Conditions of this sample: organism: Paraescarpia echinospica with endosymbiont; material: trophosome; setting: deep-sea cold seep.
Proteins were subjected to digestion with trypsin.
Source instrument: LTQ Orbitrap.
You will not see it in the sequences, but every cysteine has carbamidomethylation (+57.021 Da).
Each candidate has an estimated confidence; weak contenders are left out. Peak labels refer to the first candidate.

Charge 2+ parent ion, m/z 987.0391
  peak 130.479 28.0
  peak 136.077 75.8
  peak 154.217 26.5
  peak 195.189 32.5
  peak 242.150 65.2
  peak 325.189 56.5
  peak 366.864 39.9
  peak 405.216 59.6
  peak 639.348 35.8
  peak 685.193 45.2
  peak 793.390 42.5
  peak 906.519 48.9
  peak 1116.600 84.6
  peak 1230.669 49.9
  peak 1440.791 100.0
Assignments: 136.077 (imm Y), 242.150 (b2), 325.189 (internal PIN), 405.216 (b3), 793.390 (y7), 1116.600 (y10), 1230.669 (y11), 1440.791 (y13)
Match: QLYQPINPLISLTESEK 90%
Formula: C89H145N21O29; Monoisotopic mass: 1972.0517 Da; Measured neutral mass: 1972.064 Da